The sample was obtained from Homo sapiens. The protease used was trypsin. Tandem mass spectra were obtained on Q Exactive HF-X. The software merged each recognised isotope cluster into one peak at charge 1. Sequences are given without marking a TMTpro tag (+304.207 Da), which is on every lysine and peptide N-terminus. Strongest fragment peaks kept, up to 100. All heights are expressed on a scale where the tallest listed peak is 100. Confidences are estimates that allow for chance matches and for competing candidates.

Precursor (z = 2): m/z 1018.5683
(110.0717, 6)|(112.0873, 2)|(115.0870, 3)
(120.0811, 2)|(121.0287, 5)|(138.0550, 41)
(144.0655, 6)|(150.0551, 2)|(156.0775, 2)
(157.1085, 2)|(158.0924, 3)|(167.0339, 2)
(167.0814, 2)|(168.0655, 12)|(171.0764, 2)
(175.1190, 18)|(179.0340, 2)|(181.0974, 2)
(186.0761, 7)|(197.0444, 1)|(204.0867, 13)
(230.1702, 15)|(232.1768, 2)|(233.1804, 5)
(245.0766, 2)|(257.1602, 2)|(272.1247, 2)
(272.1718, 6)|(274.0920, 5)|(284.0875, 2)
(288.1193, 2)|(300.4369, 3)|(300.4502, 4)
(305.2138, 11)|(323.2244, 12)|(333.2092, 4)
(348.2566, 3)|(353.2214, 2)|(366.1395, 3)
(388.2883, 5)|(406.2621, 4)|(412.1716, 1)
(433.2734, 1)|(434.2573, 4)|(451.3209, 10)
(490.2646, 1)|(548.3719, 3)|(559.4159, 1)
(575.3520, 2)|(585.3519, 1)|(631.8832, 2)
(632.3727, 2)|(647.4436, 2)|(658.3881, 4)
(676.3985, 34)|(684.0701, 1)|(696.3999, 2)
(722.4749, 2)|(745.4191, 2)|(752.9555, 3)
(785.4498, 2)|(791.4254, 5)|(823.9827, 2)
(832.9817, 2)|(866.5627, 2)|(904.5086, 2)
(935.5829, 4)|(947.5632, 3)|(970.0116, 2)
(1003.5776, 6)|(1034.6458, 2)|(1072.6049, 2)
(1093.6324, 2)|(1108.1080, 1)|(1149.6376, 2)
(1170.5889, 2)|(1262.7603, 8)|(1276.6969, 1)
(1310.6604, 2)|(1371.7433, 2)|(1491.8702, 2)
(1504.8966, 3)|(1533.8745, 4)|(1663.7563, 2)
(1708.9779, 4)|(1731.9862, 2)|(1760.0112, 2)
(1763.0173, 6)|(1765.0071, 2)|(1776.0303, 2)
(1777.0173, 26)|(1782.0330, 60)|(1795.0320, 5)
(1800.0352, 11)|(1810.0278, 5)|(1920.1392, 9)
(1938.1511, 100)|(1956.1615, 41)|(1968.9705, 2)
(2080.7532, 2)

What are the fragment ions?
y6+ at 676.40, y1+ at 175.12, intact tag at 305.21, b6-H3PO4+ at 1262.76, y9+ at 1003.58, y7+ at 791.43, y6-H2O+ at 658.39, b1+ at 434.26, a1+ at 406.26, b3-H3PO4+ at 935.58, y11-H3PO4+ at 1504.90, y11-H3PO4++ at 752.96, y1-NH3+ at 158.09, immonium R-NH3 at 112.09, b4-H3PO4+ at 1034.65, y8+ at 904.51, b6-H3PO4++ at 631.88, y10-H3PO4+ at 1072.60, b2+ at 866.56, y2-NH3+ at 257.16, b10-H3PO4++ at 832.98, y5+ at 575.35, y1-H2O+ at 157.11

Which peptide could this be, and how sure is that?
{"EKS[Phospho]VIDTSTIVR": "99%"}

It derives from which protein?
Striatin (STRN, O43815), residues 257 to 268.